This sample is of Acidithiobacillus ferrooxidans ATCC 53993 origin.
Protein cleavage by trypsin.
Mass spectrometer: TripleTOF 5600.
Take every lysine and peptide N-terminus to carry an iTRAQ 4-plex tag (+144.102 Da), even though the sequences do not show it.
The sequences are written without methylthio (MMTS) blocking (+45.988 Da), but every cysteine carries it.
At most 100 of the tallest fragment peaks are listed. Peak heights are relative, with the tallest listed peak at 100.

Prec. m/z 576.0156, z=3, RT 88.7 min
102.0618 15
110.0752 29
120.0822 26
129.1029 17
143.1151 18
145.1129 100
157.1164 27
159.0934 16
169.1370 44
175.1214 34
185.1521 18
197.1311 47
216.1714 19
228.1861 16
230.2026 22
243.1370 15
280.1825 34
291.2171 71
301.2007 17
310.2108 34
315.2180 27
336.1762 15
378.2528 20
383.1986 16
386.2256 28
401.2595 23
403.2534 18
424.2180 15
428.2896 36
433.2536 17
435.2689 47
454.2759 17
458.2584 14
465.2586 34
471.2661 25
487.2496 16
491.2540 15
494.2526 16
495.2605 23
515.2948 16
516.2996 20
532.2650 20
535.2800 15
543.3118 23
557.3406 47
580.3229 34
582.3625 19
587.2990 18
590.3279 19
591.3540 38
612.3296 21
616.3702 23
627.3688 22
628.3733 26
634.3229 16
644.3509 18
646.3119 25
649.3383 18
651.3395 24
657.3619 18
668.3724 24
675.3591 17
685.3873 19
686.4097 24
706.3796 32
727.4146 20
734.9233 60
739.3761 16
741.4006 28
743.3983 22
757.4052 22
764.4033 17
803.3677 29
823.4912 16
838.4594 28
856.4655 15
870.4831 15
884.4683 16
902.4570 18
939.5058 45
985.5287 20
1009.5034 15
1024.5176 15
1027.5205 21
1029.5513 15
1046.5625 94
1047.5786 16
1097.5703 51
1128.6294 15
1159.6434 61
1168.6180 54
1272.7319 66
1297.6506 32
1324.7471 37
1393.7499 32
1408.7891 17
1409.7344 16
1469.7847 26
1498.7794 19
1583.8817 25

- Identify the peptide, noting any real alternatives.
    IPVILGAKNEVER, 0.99

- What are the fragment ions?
  175.1214 → y1
230.2026 → a1
532.2650 → y4
580.3229 → y9++
646.3119 → y5
686.4097 → y11++
734.9233 → y12++
1029.5513 → y8-NH3
1046.5625 → y8
1159.6434 → y9
1272.7319 → y10

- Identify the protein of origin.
  Fructose-1,6-bisphosphatase class 1 (fbp, B5ELA6), residues 315 to 327.